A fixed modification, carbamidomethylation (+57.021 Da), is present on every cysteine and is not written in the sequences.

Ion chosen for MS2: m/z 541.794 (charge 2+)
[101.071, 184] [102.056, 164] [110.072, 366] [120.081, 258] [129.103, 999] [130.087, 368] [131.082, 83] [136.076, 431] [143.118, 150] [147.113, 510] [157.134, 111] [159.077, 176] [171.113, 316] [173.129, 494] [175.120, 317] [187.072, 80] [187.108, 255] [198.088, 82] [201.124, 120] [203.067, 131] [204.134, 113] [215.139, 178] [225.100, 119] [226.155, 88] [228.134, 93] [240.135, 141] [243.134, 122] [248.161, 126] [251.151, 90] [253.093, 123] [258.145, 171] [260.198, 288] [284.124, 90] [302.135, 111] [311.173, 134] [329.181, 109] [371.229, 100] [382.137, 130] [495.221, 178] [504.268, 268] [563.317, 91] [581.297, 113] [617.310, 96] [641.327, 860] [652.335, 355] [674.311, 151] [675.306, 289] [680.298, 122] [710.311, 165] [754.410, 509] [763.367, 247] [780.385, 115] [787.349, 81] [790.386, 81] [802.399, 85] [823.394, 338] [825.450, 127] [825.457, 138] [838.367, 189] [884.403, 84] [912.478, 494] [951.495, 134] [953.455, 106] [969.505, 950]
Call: LGSAIHDELK - firm, 99%
Modified residues: none; Matched intensity: 61%; Bond coverage: 8 of 9; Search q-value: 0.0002; Source protein: Nucleolar protein 56 (Tb08.10J17.600, Q580Z5); Protein positions: 105-114; Residues the ladder does not order: D7-E8
Annotated peaks:
y1-H2O	129.10
y9	969.51
y5	641.33
y1	147.11
y6	754.41
y8	912.48
y1-NH3	130.09
H immonium	110.07
b8	823.39
b2	171.11
y2	260.20
y4	504.27
internal IHDE	495.22
internal EL-CO	215.14
internal SA	159.08
b3	258.15
E immonium	102.06
a2	143.12
b3-H2O	240.14
y9-H2O	951.50
b4-H2O	311.17
internal HDE	382.14
y7	825.45
internal HD	253.09
internal EL	243.13
internal HD-CO	225.10
b4	329.18
y3-H2O	371.23
internal IH	251.15
internal SA-CO	131.08

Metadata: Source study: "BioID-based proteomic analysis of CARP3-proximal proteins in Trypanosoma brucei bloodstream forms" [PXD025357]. This one is from Trypanosoma brucei. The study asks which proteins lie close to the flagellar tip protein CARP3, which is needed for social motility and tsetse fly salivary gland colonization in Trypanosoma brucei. The digest was prepared with trypsin. Measured on Q Exactive. Note that fragments of known charge are reported as if singly charged.